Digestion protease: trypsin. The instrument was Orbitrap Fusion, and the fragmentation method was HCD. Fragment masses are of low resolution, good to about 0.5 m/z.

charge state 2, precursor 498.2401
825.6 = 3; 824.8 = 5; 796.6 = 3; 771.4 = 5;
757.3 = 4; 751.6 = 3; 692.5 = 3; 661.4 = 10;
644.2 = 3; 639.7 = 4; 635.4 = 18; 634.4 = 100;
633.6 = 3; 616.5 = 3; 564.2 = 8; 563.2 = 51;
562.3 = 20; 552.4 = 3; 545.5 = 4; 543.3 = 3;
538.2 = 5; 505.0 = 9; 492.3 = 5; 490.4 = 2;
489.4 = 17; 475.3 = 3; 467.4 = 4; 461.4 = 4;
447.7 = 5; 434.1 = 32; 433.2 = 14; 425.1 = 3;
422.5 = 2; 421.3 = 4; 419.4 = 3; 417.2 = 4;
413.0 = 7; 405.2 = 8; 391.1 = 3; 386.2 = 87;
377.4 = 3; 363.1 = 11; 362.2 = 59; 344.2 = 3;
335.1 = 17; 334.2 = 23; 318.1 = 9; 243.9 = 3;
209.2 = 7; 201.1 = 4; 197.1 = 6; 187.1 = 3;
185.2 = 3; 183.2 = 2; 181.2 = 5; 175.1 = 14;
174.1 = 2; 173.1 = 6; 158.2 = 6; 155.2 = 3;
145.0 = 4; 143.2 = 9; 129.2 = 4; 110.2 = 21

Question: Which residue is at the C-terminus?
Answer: Arginine (R).

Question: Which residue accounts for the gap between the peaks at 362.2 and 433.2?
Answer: The gap equals 71.0 and corresponds to alanine (A), which has a residue mass of 71.0.

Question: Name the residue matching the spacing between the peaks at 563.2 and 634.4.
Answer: They sit 71.2 apart, and that matches alanine (A) (residue mass 71.0).

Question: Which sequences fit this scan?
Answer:
- [-17.0265]-QLHAEVC[+57.0215]R (99%)

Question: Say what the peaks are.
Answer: {"y1": 175.1, "y2": 335.1, "y3": 434.1, "y4": 563.2, "y5": 634.4, "y6(2+)": 386.2, "b3": 362.2, "b4": 433.2, "b5": 562.3, "b6": 661.4, "y3-NH3": 417.2, "b3-H2O": 344.2, "b6-NH3": 644.2, "a2": 197.1, "a3": 334.2, "a4": 405.2, "y2-NH3 or y5(2+)": 318.1, "parent-H2O(2+)": 489.4, "immonium H": 110.2, "b3 13C": 363.1, "y4 13C": 564.2, "y5 13C": 635.4}

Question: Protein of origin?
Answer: Acetyl-coenzyme A synthetase (acsA, A9W5V0), residues 111 to 118.

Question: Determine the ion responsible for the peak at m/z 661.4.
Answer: Peak at m/z 661.4, assigned b6: the first 6 residues (QLHAEV), charge 1+.

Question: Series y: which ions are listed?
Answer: y1, y2, y3, y4, y5 and y6.

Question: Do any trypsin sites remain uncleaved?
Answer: It has none.